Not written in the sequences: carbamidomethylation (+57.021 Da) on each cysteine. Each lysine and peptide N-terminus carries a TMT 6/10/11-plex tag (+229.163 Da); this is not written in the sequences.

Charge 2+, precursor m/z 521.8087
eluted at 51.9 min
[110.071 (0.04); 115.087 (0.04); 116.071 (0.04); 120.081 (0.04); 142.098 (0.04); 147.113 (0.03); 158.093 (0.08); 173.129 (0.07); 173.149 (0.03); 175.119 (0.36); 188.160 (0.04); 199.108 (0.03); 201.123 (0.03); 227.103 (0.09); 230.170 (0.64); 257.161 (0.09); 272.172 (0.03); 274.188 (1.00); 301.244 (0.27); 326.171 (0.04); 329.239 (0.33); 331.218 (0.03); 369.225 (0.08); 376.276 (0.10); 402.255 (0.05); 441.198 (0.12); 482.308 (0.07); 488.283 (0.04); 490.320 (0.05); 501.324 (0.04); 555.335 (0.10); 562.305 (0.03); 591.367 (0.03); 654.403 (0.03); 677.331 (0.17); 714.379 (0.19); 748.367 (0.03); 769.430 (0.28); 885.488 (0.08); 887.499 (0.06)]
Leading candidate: VPEVDVR, confident
Mods: only the fixed ones
Elemental formula: C43[13C]4H80N11[15N]O14
Calculated monoisotopic mass: 1041.6021 Da
Cleavages seen: 5 of 6
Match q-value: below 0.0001
Measured neutral mass: 1041.603 Da
Ions assigned:
274.188: y2
230.170: cleaved tag
175.119: y1
329.239: b1
769.430: b5
301.244: a1
714.379: y6
441.198: internal-PEVD
555.335: b3
227.103: internal-PE
257.161: y2-NH3
158.093: y1-NH3
488.283: y4
326.171: internal-PEV
654.403: b4
199.108: internal-PE-CO

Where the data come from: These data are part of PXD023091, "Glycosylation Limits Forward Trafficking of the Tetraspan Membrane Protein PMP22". The origin of the sample is Homo sapiens. The sample: strain: HEK293; material: cell lysate; treatment: anti-myc co-immunoprecipitation (PMP22 bait); extract: anti-myc immunoprecipitate; method: TMT 6-plex, MudPIT LC-MS/MS. Digest: trypsin. The fragmentation method was HCD.